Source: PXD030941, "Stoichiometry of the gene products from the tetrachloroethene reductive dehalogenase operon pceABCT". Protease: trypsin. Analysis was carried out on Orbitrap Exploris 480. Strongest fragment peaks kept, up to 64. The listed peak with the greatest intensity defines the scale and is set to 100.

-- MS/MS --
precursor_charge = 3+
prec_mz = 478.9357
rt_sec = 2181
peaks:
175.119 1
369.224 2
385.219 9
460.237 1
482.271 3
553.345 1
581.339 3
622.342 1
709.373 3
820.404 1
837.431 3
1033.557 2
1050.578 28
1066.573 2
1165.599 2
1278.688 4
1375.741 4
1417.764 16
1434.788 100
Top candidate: RLDPVQSNRPPR
Chance of being right: 0.99
Competing matches: none
Modifications: none; Error: +0.1 ppm; Share of listed intensity explained: 88%; Bond coverage: 7 of 11; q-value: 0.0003; Neutral mass: 1433.785 Da; Stretches of unproven order: Q6-R9
Marked peaks:
1434.788	parent+
1050.578	y9+
385.219	b3+
1278.688	y11+
837.431	y7-NH3+
709.373	y6-NH3+
482.271	b4+
581.339	b5+
369.224	y3+
1033.557	y9-NH3+
1165.599	y10+
1066.573	b9+
175.119	y1+
622.342	y5-NH3+
553.345	a5+